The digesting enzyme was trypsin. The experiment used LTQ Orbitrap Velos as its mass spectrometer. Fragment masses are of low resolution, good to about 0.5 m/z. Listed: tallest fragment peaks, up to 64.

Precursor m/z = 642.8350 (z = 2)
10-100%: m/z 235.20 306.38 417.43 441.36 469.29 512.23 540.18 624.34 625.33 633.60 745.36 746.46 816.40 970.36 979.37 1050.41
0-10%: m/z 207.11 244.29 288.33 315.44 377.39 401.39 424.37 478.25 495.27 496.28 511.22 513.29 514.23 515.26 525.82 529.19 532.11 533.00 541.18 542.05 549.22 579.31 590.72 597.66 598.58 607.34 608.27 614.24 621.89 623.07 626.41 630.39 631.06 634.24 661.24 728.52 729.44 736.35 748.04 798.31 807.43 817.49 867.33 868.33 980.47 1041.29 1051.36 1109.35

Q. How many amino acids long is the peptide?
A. Peptide length = 12 residues.

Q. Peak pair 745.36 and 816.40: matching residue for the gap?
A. Gap of 71.04 observed, consistent with residue mass 71.04 for alanine (A).

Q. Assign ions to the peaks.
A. 244.29 y2+ +PK; 478.25 y4+ +YA; 549.22 y5+ +A; 745.36 y7+ +PV; 816.40 y8+ +A; 979.37 y9+ +Y; 1050.41 y10+ +A; 525.82 y10++; 235.20 b2+ +AY; 306.38 b3+ +A; 469.29 b4+ +Y; 540.18 b5+ +A; 736.35 b7+ +PV; 807.43 b8+ +A; 970.36 b9+ +Y; 207.11 a2+; 512.23 a5+; 633.60 p-H2O++; 541.18 b5+ 13C; 746.46 y7+ 13C; 817.49 y8+ 13C; 980.47 y9+ 13C; 1051.36 y10+ 13C

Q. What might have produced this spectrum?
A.
  AYAYAPVAYAPK: confident

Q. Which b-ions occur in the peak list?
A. b2, b3, b4, b5, b7, b8 and b9.

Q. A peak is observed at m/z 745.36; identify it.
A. m/z 745.36 corresponds to y7+, i.e. the last 7 residues (PVAYAPK), charge 1+.

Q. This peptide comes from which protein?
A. Cuticle protein (BEMITA_LOCUS4222, A0A9P0EYW4), residues 219 to 230.

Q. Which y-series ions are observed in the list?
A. y2, y4, y5, y7, y8, y9 and y10.